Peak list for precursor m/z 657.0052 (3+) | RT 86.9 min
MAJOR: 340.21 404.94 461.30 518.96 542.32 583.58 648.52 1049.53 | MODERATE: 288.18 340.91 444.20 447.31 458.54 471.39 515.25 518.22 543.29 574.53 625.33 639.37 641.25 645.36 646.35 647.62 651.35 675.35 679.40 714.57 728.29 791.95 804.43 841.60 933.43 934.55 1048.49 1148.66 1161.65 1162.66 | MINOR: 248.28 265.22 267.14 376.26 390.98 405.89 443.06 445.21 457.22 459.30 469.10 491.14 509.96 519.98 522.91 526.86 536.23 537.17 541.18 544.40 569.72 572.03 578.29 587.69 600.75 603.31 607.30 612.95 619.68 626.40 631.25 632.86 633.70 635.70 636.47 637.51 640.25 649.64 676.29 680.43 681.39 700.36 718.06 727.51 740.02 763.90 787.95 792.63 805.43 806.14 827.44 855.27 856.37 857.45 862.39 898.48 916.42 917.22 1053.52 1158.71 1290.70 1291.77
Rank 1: [+229.1629]-AGLAHELDEEC[+57.0215]AGVIR
Chance of being right: 99%
Also possible: none found
Molecular formula: C80[13C]4H138N23[15N]O28S
Monoisotopic mass: 1967.9938 Da
Share of listed intensity explained: 53%
Bond coverage: 12 of 15
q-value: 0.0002
Taxon: Paratrimastix pyriformis
Precursor neutral mass: 1967.994 Da
Matched peaks:
288.18,y_2
340.21,b_5²⁺ or b_2-H2O
404.94,b_6²⁺
444.20,y_4
461.30,b_7²⁺
471.39,b_3
515.25,y_5
518.96,b_8²⁺
542.32,b_4
543.29,b_4 13C
574.53,b_9-H2O²⁺
583.58,b_9²⁺
675.35,y_6
676.29,y_6 13C
679.40,b_5
714.57,y_12²⁺
728.29,b_11²⁺
791.95,b_13²⁺
804.43,y_7
805.43,y_7 13C
841.60,b_14²⁺
916.42,y_8-NH3
933.43,y_8
934.55,y_8 13C
1048.49,y_9
1161.65,y_10
1162.66,y_10 13C
1290.70,y_11

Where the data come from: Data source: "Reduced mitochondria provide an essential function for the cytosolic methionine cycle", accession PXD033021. Organism: Paratrimastix pyriformis. The sample: material: cells; tmt channels: differential centrifugation subcellular fractions (LOPIT). The peptides come from proteins digested with trypsin. These are CID spectra acquired on Orbitrap Fusion. Fragment tolerance: 0.5 m/z.